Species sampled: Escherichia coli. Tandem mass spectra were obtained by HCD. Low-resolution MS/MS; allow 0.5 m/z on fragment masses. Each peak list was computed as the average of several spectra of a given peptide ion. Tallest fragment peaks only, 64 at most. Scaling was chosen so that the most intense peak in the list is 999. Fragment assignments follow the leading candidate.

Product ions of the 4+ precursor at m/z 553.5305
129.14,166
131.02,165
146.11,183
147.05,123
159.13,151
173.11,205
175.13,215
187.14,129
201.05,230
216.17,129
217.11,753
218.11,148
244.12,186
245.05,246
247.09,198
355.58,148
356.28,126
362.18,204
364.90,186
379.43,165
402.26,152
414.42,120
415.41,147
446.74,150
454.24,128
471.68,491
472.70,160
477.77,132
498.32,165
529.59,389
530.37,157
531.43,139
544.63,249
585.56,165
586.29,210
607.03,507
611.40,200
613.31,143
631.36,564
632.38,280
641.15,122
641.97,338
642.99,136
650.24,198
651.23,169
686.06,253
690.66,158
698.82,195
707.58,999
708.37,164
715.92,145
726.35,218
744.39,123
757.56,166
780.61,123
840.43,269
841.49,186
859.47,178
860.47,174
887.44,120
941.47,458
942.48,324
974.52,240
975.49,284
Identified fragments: 175.13 is y1, 498.32 is y4, 611.40 is y5, 726.35 is y6, 840.43 is y7, 941.47 is y8, 607.03 is y11++, 686.06 is y13++, 201.05 is b2, 631.36 is b7, 364.90 is b8++, 586.29 is b13++, 613.31 is b7-H2O, 173.11 is a2, 632.38 is b7 M+1, 942.48 is y8 M+1
Candidate peptides:
  AESKGASPLSAGDVTNDLSHVR [near certain]
Modified residues: none
Chemical formula: C91H151N29O35
Theoretical neutral mass: 2210.0927 Da
From protein: PTS system mannitol-specific EIICBA component (mtlA, P00550)
Stretches of unproven order: A1-E2, S3-S7, S10-A11, G12-D13, S19-V21